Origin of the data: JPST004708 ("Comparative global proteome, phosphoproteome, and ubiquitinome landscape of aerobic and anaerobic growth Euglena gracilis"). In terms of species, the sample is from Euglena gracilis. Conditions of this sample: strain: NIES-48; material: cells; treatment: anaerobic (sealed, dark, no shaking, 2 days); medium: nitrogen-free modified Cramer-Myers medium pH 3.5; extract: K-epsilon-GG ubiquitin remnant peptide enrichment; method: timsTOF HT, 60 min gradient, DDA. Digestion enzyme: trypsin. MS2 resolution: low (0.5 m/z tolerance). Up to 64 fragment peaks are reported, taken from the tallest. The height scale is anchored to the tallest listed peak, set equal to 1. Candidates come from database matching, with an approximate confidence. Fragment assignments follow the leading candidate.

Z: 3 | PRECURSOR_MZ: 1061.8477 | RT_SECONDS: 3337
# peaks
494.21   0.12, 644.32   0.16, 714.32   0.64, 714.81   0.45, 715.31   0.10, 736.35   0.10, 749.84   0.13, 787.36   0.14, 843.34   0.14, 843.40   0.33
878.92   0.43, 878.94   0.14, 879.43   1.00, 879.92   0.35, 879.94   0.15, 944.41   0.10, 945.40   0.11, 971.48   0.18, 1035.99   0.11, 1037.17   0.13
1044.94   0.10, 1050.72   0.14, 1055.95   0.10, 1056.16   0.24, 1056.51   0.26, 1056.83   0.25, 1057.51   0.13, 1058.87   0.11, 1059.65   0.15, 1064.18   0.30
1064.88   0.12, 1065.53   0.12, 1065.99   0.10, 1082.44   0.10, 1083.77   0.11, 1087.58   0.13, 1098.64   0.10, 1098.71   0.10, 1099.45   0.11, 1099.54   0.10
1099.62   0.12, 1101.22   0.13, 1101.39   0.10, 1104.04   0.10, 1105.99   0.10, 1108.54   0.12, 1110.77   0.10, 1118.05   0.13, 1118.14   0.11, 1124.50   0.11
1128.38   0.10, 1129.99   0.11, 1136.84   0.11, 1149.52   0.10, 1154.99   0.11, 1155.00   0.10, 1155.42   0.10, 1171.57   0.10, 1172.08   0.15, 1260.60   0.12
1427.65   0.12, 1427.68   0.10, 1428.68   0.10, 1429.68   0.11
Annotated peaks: 494.21 = y4; 714.32 = y12^2; 736.35 = b12^2; 749.84 = y13^2; 843.40 = y7; 879.43 = b15^2; 944.41 = y8; 1035.99 = y18^2; 1056.16 = precursor-18^3; 1064.18 = b18^2; 1260.60 = b10; 1427.65 = y12
Peptide call: TQSEDRPLWFPNTLAPSWLTGEYFGDR (confidence 90%)
Precursor error: +3.6 ppm
Share of listed intensity explained: 31%
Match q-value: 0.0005
Protein: Chloroplast light-harvesting complex I protein (Lhca4, A8HPC1)
Residues: 86-112